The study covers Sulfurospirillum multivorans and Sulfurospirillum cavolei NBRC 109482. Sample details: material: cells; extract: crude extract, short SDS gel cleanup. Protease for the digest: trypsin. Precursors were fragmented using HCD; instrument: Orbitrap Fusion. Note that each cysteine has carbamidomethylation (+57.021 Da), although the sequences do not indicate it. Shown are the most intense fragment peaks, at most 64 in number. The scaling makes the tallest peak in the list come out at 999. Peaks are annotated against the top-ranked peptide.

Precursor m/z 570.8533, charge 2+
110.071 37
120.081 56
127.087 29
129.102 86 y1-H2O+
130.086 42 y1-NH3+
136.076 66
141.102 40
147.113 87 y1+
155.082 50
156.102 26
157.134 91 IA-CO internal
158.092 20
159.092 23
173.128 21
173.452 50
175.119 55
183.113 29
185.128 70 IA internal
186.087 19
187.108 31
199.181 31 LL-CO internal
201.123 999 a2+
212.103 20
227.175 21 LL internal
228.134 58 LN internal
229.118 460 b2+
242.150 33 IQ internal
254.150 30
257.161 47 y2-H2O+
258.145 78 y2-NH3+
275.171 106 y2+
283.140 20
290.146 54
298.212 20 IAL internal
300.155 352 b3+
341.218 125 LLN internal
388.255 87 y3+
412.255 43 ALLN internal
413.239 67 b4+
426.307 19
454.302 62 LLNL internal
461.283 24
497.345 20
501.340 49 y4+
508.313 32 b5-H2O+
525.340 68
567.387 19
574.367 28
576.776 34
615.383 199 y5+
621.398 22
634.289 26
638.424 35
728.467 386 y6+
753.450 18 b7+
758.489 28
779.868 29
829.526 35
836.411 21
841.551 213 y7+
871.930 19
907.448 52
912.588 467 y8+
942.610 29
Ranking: {"DIALLNLIQK": "99%"}
Mods: none
Monoisotopic mass: 1139.6914 Da
Mass error: +0.6 ppm
Backbone bonds with an ion: 8 of 9
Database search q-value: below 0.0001
Organism: Sulfurospirillum multivorans
Neutral mass: 1139.692 Da